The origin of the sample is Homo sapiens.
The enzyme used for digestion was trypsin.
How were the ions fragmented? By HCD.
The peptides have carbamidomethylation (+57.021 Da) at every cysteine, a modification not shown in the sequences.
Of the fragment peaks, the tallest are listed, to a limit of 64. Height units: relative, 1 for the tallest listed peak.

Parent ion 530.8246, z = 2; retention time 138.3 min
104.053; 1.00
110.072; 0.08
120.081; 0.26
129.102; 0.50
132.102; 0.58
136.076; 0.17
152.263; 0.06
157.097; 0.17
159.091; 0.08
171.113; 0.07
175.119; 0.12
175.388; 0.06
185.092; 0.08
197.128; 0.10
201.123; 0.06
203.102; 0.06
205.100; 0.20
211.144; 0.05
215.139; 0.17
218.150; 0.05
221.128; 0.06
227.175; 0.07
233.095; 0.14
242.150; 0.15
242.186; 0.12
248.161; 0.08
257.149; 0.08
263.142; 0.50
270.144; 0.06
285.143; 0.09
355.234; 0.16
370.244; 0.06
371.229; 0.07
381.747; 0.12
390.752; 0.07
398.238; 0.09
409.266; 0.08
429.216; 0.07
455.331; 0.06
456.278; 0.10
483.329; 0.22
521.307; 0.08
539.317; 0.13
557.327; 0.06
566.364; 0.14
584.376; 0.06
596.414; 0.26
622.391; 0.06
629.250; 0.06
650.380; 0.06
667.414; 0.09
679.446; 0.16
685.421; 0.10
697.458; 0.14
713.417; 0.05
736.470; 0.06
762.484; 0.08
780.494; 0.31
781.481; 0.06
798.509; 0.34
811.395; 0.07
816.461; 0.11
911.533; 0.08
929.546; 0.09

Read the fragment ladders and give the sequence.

Precursor m/z = 530.8246, charge = 2+, neutral mass = 1059.635 Da.

b series | from N-terminus | start H+ (1.007):
b2 242.186: +241.179 = a gap that may be K + L/I (this step gives no order)
b ion 370.244: +128.058 = a gap that may be Q, or A + G (this step gives no order)
b ion 483.329: +113.085 = L/I
b ion 596.414: +113.085 = L/I
b ion 697.458: +101.044 = T
b ion 798.509: +101.051 = T
b ion 929.546: +131.037 = M
Last b ion to MH+ minus water: 113.09 = L/I

Sequence with mass gaps: <gap 241.179><gap 128.058>LLTTML. L is written for L/I.

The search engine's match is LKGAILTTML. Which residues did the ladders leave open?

Gap 241.179 -> LK (241.179)
Gap 128.058 -> GA (128.059)
Calculated mass 1059.636 Da; observed 1059.635 Da.

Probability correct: 0.98
Explained peaks: 104.053: imm. M | 132.102: y(1) | 185.092: internal TT-H2O | 197.128: internal LT-H2O | 203.102: internal TT | 205.100: internal TM-CO | 215.139: internal LT | 227.175: internal IL | 233.095: internal TM | 242.150: internal GAI | 242.186: b(2) | 263.142: y(2) | 355.234: internal GAIL | 370.244: b(4) | 390.752: b(8)-H2O 2+ | 455.331: a(5) | 483.329: b(5) | 596.414: b(6) | 679.446: b(7)-H2O | 697.458: b(7) | 780.494: b(8)-H2O | 781.481: b(8)-NH3 | 798.509: b(8) | 911.533: b(9)-H2O | 929.546: b(9)